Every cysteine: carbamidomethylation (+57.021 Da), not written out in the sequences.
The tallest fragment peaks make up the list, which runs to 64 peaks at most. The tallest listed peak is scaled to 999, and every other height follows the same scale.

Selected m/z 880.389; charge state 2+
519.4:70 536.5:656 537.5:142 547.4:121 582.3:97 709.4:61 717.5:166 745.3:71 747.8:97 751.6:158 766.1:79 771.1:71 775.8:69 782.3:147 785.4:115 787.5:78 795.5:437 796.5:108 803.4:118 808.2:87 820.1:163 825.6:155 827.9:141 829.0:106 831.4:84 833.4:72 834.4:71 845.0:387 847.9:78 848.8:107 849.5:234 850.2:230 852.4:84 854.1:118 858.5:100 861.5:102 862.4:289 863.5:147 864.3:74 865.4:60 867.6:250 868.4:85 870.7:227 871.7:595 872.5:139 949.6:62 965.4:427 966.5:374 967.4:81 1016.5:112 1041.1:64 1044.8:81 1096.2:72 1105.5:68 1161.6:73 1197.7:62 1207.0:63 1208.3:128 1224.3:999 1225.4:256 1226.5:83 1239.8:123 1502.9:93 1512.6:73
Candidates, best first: no peptide assigned

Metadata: Sample source (organism): Serendipita vermifera MAFF 305830. Sample details: method: 2D LC-MS/MS, LTQ Orbitrap. The proteins underwent trypsin digestion. Fragment masses are of low resolution, good to about 0.5 m/z.